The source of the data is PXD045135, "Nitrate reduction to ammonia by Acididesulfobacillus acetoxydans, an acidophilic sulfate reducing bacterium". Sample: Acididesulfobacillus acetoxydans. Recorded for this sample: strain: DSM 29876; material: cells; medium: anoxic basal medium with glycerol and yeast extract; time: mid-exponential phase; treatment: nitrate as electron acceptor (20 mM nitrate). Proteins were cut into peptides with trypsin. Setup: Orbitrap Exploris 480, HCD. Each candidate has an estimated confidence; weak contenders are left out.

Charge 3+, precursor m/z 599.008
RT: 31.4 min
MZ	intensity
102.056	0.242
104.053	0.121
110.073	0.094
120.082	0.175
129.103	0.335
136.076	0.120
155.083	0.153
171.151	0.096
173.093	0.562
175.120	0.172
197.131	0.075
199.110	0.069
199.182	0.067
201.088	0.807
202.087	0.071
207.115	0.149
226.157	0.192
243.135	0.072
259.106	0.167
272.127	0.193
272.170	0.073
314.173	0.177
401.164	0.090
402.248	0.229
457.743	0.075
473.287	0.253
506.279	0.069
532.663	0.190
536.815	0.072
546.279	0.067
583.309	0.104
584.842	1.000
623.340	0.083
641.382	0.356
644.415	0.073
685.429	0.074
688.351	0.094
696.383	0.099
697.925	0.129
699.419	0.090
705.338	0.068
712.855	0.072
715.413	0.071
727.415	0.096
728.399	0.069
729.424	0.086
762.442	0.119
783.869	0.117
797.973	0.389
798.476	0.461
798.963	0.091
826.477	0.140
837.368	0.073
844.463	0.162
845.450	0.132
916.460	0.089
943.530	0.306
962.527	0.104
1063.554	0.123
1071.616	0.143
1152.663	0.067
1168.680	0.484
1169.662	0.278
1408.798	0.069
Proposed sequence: AEAEILPKVEELAGVAR, probability 0.99
PTMs: none; Theoretical neutral mass: 1793.9887 Da; Explained intensity: 61%; Cleavages seen: 12 of 16; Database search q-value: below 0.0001; Source protein: Adenosylcobinamide kinase (DEACI_2454, A0A8S0Y384); Position in protein: 118-134; Organism: Acididesulfobacillus acetoxydans; Observed mass: 1794.002 Da
Identified fragments: 102.056 [Imm-E]; 173.093 [a2]; 175.120 [y1]; 201.088 [b2]; 226.157 [internal-PK]; 243.135 [internal-EI]; 272.127 [b3]; 314.173 [internal-AEI]; 401.164 [b4]; 402.248 [y4]; 473.287 [y5]; 583.309 [internal-PKVEE]; 584.842 [y11++]; 641.382 [y12++]; 697.925 [y13++]; 715.413 [y7]; 762.442 [y14++]; 797.973 [y15++]; 798.476 [y15++ iso1]; 844.463 [y8]; 943.530 [y9]; 1063.554 [b10-NH3]; 1071.616 [y10]; 1168.680 [y11]